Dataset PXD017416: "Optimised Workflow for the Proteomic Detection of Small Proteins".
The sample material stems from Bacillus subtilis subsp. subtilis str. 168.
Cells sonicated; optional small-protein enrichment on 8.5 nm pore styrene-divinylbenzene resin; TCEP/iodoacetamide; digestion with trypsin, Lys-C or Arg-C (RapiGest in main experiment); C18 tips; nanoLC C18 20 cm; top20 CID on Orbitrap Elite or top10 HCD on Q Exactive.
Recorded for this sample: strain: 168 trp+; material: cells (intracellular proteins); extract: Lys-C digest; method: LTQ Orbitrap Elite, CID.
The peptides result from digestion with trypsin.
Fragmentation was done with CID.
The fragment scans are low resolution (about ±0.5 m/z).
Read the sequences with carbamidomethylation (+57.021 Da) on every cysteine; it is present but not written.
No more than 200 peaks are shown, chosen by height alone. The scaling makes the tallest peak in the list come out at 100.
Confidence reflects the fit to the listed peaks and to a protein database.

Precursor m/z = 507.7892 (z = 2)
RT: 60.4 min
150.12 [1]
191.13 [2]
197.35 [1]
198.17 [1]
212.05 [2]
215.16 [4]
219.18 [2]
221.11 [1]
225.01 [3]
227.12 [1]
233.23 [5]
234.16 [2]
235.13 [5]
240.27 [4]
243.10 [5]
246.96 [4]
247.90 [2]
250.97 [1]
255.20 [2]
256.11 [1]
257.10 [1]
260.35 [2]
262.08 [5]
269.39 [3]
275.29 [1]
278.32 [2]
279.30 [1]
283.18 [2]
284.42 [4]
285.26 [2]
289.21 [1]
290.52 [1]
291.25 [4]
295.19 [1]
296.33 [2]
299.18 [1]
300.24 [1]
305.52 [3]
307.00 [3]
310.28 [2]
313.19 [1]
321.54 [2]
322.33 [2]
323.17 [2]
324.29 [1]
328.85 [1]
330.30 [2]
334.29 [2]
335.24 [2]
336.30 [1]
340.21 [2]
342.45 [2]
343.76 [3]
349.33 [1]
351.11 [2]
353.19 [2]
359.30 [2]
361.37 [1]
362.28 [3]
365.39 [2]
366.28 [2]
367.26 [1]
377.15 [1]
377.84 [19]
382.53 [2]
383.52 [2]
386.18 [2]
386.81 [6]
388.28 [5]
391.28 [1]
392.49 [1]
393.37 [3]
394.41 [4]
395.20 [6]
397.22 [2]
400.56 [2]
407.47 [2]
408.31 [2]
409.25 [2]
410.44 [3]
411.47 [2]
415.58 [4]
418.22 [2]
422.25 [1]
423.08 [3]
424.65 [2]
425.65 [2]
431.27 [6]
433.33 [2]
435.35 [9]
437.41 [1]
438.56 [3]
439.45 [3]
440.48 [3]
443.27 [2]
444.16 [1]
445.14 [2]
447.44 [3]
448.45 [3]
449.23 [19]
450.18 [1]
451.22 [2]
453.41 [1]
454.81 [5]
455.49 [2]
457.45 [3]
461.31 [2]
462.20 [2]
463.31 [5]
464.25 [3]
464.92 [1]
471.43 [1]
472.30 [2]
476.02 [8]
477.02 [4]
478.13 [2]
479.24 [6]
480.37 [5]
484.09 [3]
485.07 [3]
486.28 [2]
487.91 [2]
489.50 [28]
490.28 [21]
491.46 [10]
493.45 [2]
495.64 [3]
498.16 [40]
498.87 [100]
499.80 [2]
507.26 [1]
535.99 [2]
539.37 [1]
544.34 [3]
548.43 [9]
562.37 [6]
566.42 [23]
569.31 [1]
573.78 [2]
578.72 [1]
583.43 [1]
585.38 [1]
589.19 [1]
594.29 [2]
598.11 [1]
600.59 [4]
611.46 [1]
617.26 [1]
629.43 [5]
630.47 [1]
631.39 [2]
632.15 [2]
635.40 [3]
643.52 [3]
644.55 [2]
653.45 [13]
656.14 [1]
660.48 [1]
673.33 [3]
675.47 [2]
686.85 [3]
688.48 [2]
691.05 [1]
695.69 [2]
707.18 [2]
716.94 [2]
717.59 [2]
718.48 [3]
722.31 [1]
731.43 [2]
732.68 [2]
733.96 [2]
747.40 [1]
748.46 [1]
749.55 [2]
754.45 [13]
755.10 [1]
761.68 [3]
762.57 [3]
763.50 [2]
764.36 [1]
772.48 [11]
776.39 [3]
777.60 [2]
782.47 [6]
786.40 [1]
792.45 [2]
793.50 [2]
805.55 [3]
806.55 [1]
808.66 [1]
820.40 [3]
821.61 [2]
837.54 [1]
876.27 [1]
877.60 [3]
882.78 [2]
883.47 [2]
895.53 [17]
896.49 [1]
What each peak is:
- 233.23: y2 +LT
- 362.28: y3 +E
- 449.23: y4 +S
- 562.37: y5 +I
- 675.47: y6 +I
- 772.48: y7 +P
- 243.10: b2 +EI
- 566.42: b5 +PII
- 653.45: b6 +S
- 782.47: b7 +E
- 895.53: b8 +L
- 431.27: y4-H2O
- 544.34: y5-H2O
- 435.35: b4-H2O
- 548.43: b5-H2O
- 635.40: b6-H2O
- 754.45: y7-H2O or a7
- 498.87: prec-H2O++
- 450.18: y4 M+1
- 896.49: b8 M+1
Hits:
1. EIPIISELT [99%]
Modified residues: none
Elemental formula: C46H79N9O16
Calculated mass: 1013.5645 Da
Precursor mass error: -0.6 ppm
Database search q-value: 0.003
Source protein: ATP synthase gamma chain (atpG, P37810)
Organism: Bacillus subtilis
Measured neutral mass: 1013.564 Da
Cleavage: one end was not made by the enzyme
Order not fixed by the main ion series: E1-I2